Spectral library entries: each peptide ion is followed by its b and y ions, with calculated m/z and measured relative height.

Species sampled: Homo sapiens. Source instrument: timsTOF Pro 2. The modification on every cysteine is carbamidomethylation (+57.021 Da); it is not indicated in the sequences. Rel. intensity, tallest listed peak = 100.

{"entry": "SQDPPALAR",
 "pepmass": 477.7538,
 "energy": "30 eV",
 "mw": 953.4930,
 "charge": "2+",
 "ms2": [[739.410,43,"y7+"],[624.383,100,"y6+"],[527.330,66,"y5+"],[430.277,21,"y4+"],[359.240,23,"y3+"],[331.125,63,"b3+"]]}

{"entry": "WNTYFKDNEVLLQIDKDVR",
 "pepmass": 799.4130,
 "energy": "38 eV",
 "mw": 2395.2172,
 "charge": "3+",
 "ms2": [[1651.812,37,"b13+"],[1523.753,9,"b12+"],[1297.585,9,"b10+"],[1198.516,7,"b9+"],[1111.560,26,"b18++"],[1105.576,30,"y18++"],[1099.647,33,"y9+"],[1062.026,60,"b17++"],[1048.555,100,"y17++"],[998.031,30,"y16++"],[986.563,16,"y8+"],[955.431,39,"b7+"],[916.499,24,"y15++"],[873.479,7,"y7+"],[778.918,32,"y13++"],[762.380,14,"b12++"],[745.420,35,"y6+"],[705.838,44,"b11++"],[649.296,57,"b10++"],[632.336,61,"y5+"],[599.861,63,"y10++"],[599.762,51,"b9++"],[565.241,19,"b4+"],[550.327,17,"y9++"],[517.309,35,"y4+"],[493.785,34,"y8++"],[437.243,43,"y7++"],[402.177,27,"b3+"],[389.214,18,"y3+"],[373.214,25,"y6++"],[274.187,36,"y2+"]]}

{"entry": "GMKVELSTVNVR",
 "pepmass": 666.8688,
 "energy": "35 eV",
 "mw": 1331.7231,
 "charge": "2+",
 "ms2": [[1016.573,92,"y9+"],[917.505,38,"y8+"],[788.462,77,"y7+"],[675.378,77,"y6+"],[658.359,92,"b6+"],[588.346,100,"y5+"],[545.275,46,"b5+"],[416.233,96,"b4+"]]}

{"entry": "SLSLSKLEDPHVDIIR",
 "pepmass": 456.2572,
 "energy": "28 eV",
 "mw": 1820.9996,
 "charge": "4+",
 "ms2": [[849.494,100,"y7+"],[752.441,53,"y6+"],[711.391,53,"y12++"],[616.366,31,"b6+"],[615.382,78,"y5+"],[516.314,11,"y4+"],[425.251,68,"y7++"],[401.287,48,"y3+"],[376.724,64,"y6++"],[288.155,53,"b3+"]]}

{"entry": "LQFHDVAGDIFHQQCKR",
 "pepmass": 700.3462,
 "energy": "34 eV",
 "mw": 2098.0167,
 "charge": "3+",
 "ms2": [[1359.659,45,"y11+"],[1096.542,69,"b10+"],[1003.489,37,"y7+"],[983.458,9,"b9+"],[929.444,34,"y15++"],[856.421,35,"y6+"],[855.910,43,"y14++"],[818.897,36,"b14++"],[787.381,46,"y13++"],[729.867,13,"y12++"],[719.362,59,"y5+"],[641.304,47,"b5+"],[591.303,72,"y4+"],[558.790,86,"y8++"],[526.277,50,"b4+"],[502.248,68,"y7++"],[492.233,37,"b9++"],[463.245,14,"y3+"],[428.714,95,"y6++"],[242.150,100,"b2+"]]}

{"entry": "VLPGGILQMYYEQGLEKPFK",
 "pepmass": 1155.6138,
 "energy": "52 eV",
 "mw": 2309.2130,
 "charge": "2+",
 "ms2": [[1532.745,15,"y12+"],[1238.642,59,"y10+"],[1075.578,32,"y9+"],[946.536,18,"y8+"],[818.477,65,"y7+"],[778.482,53,"b8+"],[761.456,35,"y6+"],[650.424,56,"b7+"],[537.340,62,"b6+"],[519.329,62,"y4+"],[424.255,100,"b5+"]]}

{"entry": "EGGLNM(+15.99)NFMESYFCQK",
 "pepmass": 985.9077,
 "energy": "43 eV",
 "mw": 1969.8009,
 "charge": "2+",
 "ms2": [[1696.644,14,"b14+"],[1614.639,13,"y12+"],[1536.613,37,"b13+"],[1500.596,56,"y11+"],[1353.560,47,"y10+"],[1239.517,13,"y9+"],[1226.482,13,"b11+"],[1139.450,13,"b10+"],[1092.449,45,"y8+"],[961.408,35,"y7+"],[832.366,41,"y6+"],[745.334,53,"y5+"],[732.298,14,"b7+"],[618.255,54,"b6+"],[582.270,100,"y4+"],[471.220,50,"b5+"],[435.202,95,"y3+"],[357.177,14,"b4+"],[275.171,67,"y2+"]]}

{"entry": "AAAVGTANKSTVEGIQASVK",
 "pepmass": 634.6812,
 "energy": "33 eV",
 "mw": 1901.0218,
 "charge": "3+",
 "ms2": [[1360.743,61,"y13+"],[1246.700,30,"y12+"],[1118.605,72,"y11+"],[1071.579,43,"b12+"],[1031.573,22,"y10+"],[972.511,20,"b11+"],[930.525,26,"y9+"],[880.481,21,"y18++"],[844.963,100,"y17++"],[831.457,47,"y8+"],[795.428,22,"y16++"],[766.918,27,"y15++"],[716.394,37,"y14++"],[702.414,39,"y7+"],[680.875,11,"y13++"],[645.393,25,"y6+"],[629.325,11,"b14++"],[623.854,44,"y12++"],[542.293,24,"b7+"],[532.309,51,"y5+"],[516.290,10,"y10++"],[436.235,23,"b10++"],[404.250,57,"y4+"],[333.213,24,"y3+"],[313.187,70,"b4+"],[214.119,53,"b3+"]]}

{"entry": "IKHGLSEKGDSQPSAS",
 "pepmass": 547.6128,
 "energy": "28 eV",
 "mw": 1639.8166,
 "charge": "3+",
 "ms2": [[1280.659,10,"b12+"],[1205.564,9,"y12+"],[1152.601,38,"b11+"],[1065.569,11,"b10+"],[893.520,19,"b8+"],[768.394,47,"b15++"],[765.425,30,"b7+"],[732.876,33,"b14++"],[700.326,21,"y14++"],[689.360,23,"b13++"],[640.833,96,"b12++"],[636.383,12,"b6+"],[603.286,10,"y12++"],[576.804,73,"b11++"],[549.351,44,"b5+"],[533.288,66,"b10++"],[489.230,100,"y5+"],[438.707,73,"y9++"],[436.267,12,"b4+"],[379.245,47,"b3+"],[361.172,27,"y4+"]]}

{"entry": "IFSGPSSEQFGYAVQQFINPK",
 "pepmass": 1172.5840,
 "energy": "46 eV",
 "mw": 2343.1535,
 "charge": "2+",
 "ms2": [[1539.795,15,"y13+"],[1470.690,28,"b14+"],[1411.737,26,"y12+"],[1371.622,7,"b13+"],[1300.584,8,"b12+"],[1264.668,8,"y11+"],[1207.647,44,"y10+"],[1137.521,22,"b11+"],[1080.500,16,"b10+"],[1044.584,40,"y9+"],[973.547,52,"y8+"],[933.431,18,"b9+"],[874.478,100,"y7+"],[805.373,37,"b8+"],[746.420,49,"y6+"],[676.330,38,"b7+"],[618.361,44,"y5+"],[589.298,59,"b6+"],[502.266,21,"b5+"],[471.293,35,"y4+"],[405.213,27,"b4+"],[358.208,88,"y3+"],[348.192,36,"b3+"],[244.166,30,"y2+"]]}

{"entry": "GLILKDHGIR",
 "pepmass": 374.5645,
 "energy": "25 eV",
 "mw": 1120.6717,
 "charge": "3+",
 "ms2": [[838.489,7,"y7+"],[725.405,21,"y6+"],[597.310,25,"y5+"],[482.283,100,"y4+"],[419.748,9,"y7++"],[345.224,32,"y3+"],[299.159,18,"y5++"],[288.203,26,"y2+"]]}

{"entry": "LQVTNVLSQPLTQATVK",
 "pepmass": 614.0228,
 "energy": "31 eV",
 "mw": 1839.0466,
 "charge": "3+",
 "ms2": [[1072.600,10,"y10+"],[985.568,28,"y9+"],[983.552,17,"b9+"],[857.509,88,"y8+"],[768.461,9,"b7+"],[760.456,66,"y7+"],[655.377,100,"b6+"],[647.372,20,"y6+"],[593.346,23,"y11++"],[556.309,67,"b5+"],[442.266,53,"b4+"],[429.258,47,"y8++"],[418.266,42,"y4+"],[347.229,35,"y3+"],[341.218,78,"b3+"],[242.150,36,"b2+"]]}